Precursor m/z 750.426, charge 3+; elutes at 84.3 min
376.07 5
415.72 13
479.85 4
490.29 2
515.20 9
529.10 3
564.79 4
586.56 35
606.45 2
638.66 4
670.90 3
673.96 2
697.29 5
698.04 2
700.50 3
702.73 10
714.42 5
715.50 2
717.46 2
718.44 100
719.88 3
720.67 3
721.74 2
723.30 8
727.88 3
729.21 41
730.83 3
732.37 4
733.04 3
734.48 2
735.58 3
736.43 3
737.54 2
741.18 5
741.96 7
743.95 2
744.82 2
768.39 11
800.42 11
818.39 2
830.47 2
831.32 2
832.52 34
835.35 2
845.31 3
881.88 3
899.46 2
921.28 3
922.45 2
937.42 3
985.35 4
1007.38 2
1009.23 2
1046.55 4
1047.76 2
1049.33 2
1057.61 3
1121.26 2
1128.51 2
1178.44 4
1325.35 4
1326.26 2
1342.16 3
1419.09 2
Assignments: 586.56 -> y3, 714.42 -> y4, 830.47 -> b3, 415.72 -> b3^2+, 479.85 -> b5^2+, 1057.61 -> b6, 564.79 -> b7^2+, 702.73 -> b9^2+, 937.42 -> b13^2+, 768.39 -> b10^2+ or y12^2+
Best candidate: [TMT6plex]-K[TMT6plex]QDGAVAM[Oxidation]EMQPLK[TMT6plex]
Estimated probability: 0.98
Other contenders: none
Modifications: a TMT 6/10/11-plex tag on the N-terminus, a TMT 6/10/11-plex tag on K1, oxidation on M8 and a TMT 6/10/11-plex tag on K14; Formula: C89[13C]12H172N21[15N]3O28S2; Share of listed intensity explained: 22%; Cleavages seen: 8 of 13; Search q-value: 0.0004; Stretches of unproven order: K1-D3, G4-A5, M8-E9, P12-L13

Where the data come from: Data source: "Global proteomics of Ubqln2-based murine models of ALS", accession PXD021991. Organisms in this study: Homo sapiens and Mus musculus. Conditions of this sample: material: hippocampus; tmt channels: Ubqln2 knockout and wild type littermates mixed; method: TMT10-plex SPS-MS3, Orbitrap Fusion; fraction: 9. The digestion used trypsin. MS/MS fragmentation: CID. Fragment m/z values are accurate only to about 0.5.